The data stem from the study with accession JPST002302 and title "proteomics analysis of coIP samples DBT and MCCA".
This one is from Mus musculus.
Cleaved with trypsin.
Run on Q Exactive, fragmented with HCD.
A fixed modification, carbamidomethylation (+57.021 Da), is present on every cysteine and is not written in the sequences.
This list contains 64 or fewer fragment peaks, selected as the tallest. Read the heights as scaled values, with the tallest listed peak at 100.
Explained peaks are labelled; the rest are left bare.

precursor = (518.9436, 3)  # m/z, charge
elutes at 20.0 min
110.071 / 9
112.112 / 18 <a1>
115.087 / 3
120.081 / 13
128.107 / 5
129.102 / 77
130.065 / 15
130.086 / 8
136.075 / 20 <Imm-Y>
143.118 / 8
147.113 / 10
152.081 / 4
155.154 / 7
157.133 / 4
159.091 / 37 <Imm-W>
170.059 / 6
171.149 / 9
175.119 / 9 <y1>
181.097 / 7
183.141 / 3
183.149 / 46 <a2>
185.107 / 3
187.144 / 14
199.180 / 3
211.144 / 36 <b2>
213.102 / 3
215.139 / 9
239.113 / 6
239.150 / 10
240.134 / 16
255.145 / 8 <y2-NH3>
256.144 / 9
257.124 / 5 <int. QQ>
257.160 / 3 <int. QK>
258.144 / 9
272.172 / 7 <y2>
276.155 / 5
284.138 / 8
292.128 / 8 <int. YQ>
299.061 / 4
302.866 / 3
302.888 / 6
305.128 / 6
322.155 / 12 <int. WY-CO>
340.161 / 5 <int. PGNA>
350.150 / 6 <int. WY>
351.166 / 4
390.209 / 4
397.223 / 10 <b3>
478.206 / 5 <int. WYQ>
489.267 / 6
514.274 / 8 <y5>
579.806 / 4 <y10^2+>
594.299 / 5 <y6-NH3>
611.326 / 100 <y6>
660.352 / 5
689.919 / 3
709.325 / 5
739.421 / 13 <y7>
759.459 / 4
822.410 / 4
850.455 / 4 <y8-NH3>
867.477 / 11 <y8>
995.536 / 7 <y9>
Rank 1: (+26.02)-LAWYQQKPGNAPR (high)
Bond coverage: 9 of 12
Order taken from the database: L1-A2, G9-A11